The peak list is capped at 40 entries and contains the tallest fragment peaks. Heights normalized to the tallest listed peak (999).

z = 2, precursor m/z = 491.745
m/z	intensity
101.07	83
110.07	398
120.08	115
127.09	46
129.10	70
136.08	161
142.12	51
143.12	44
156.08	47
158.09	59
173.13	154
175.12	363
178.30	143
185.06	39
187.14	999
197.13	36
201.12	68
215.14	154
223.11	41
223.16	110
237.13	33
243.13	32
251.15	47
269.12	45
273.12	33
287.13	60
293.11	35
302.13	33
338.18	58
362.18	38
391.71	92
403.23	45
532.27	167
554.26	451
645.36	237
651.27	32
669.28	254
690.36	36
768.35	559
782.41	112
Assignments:
- y1 +R, 175.12
- y4 +SYE, 554.26
- y5 +D, 669.28
- y6 +V, 768.35
- b2 +TI, 215.14
- y1-17, 158.09
- y2-17, 287.13
- y5-18, 651.27
- b2-18, 197.13
- a2, 187.14
- int(YE), 293.11
- int(VDS), 302.13
- imm(Y), 136.08
Possible identities: {"TIVDSYER": 0.99}
Modified residues: none
Matched intensity: 57%
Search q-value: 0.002
From protein: MPN domain-containing protein (O3P69_002907, A0AAW0UPV8)
Protein positions: 16-23
Taxon: Scylla paramamosain
Observed mass: 981.475 Da
Stretches of unproven order: T1-I2, S5-E7

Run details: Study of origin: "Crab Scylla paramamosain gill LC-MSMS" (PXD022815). Sample organism: Scylla paramamosain. Digestion of the proteins employed trypsin. The mass spectrometer used was Orbitrap Fusion Lumos, with HCD as the fragmentation method.